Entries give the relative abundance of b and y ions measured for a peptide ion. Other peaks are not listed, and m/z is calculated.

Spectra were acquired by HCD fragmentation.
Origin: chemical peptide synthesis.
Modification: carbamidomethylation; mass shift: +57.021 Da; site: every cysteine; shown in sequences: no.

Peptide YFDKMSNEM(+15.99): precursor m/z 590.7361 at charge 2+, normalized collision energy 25
> 166.053 51.9 <y1>;
> 295.096 11.4 <y2>;
> 311.139 24.0 <b2>;
> 409.139 7.6 <y3>;
> 426.166 8.9 <b3>;
> 496.171 7.6 <y4>;
> 508.213 3.8 <b8^2>;
> 509.204 2.5 <y8^2>;
> 554.261 6.3 <b4>;
> 627.211 7.6 <y5>;
> 685.301 10.1 <b5>;
> 755.306 12.7 <y6>;
> 772.333 8.9 <b6>;
> 870.333 100.0 <y7>;
> 886.376 13.9 <b7>;
> 1015.419 26.6 <b8>;
> 1017.402 36.7 <y8>

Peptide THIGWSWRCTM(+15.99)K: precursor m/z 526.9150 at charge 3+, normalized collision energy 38
> 147.113 18.0 <y1>;
> 239.114 100.0 <b2>;
> 294.148 4.0 <y2>;
> 352.198 17.0 <b3>;
> 409.219 3.0 <b4>;
> 492.723 2.0 <y7^2>;
> 512.759 1.0 <b8^2>;
> 585.763 3.0 <y8^2>;
> 592.775 4.0 <b9^2>;
> 595.299 1.0 <b5>;
> 614.273 13.0 <y9^2>;
> 643.298 3.0 <b10^2>;
> 670.816 8.0 <y10^2>;
> 682.331 1.0 <b6>;
> 711.328 3.0 <y5>;
> 897.407 3.0 <y6>;
> 984.439 9.0 <y7>;
> 1227.540 4.0 <y9>

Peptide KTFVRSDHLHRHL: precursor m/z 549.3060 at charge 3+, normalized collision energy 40
> 132.102 6.0 <y1>;
> 230.150 2.0 <b2>;
> 269.161 21.0 <y2>;
> 281.664 8.0 <y4^2>;
> 338.206 4.0 <y5^2>;
> 406.736 7.0 <y6^2>;
> 417.727 5.0 <b7^2>;
> 425.262 11.0 <y3>;
> 486.257 9.0 <b8^2>;
> 562.321 37.0 <y4>;
> 585.816 4.0 <y9^2>;
> 611.328 3.0 <b10^2>;
> 635.350 13.0 <y10^2>;
> 675.405 15.0 <y5>;
> 689.379 4.0 <b11^2>;
> 708.884 56.0 <y11^2>;
> 759.408 100.0 <y12^2>;
> 812.464 42.0 <y6>;
> 834.447 14.0 <b7>;
> 927.491 4.0 <y7>;
> 971.506 4.0 <b8>;
> 1014.523 5.0 <y8>

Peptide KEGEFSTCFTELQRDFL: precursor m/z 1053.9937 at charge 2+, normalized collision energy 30
> 258.145 26.6 <b2>;
> 279.170 5.3 <y2>;
> 315.166 14.9 <b3>;
> 444.209 41.5 <b4>;
> 550.298 48.9 <y4>;
> 591.277 47.9 <b5>;
> 678.357 57.5 <y5>;
> 715.343 2.1 <y11^2>;
> 779.357 26.6 <b7>;
> 791.441 72.4 <y6>;
> 832.393 2.1 <y13^2>;
> 857.399 28.7 <b14^2>;
> 914.912 100.0 <b15^2>;
> 920.484 46.8 <y7>;
> 925.425 6.4 <y15^2>;
> 939.388 17.0 <b8>;
> 988.446 54.2 <b16^2>;
> 989.946 8.5 <y16^2>;
> 1021.531 66.0 <y8>;
> 1086.456 17.0 <b9>;
> 1168.600 51.1 <y9>;
> 1187.504 10.6 <b10>;
> 1316.546 12.8 <b11>;
> 1328.630 43.6 <y10>;
> 1429.678 33.0 <y11>;
> 1516.710 19.2 <y12>